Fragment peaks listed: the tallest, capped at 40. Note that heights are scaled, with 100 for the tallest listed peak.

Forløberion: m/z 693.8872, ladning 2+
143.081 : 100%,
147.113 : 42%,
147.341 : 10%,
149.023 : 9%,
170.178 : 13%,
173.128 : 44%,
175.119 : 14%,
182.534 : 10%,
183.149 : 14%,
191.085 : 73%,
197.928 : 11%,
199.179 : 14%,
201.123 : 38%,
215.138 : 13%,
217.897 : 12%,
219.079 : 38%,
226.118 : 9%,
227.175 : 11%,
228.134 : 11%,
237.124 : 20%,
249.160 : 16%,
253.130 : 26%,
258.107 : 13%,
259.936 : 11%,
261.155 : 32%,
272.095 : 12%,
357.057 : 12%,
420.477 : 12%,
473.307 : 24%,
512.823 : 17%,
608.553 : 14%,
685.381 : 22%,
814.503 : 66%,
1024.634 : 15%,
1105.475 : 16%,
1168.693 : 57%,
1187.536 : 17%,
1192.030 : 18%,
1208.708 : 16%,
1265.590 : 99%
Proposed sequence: SMSGPIEVLLVNK (confidence 99%)
Modified residues: none
Molecular formula: C61H107N15O19S
Precursor error: +0.7 ppm
Bonds covered: 6 of 12
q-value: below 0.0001
Species: Mus musculus
Observed mass: 1385.760 Da
Assigned peaks: 147.113 y1 | 261.155 y2 | 473.307 y4 | 814.503 y7 | 1024.634 y9 | 512.823 y9 2+ | 1168.693 y11 | 219.079 b2 | 191.085 a2

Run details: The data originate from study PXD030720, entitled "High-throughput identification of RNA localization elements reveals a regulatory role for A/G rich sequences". Organism(s): Mus musculus. Sample details: material: RNA pull-down eluate from differentiated neuronal cell lysate; extract: desthiobiotinylated RNA affinity purification. The proteins had been digested by trypsin. The measurements were made on Q Exactive HF. These are deconvoluted peaks, so an ion of higher charge, the precursor included, can appear at its 1+ m/z.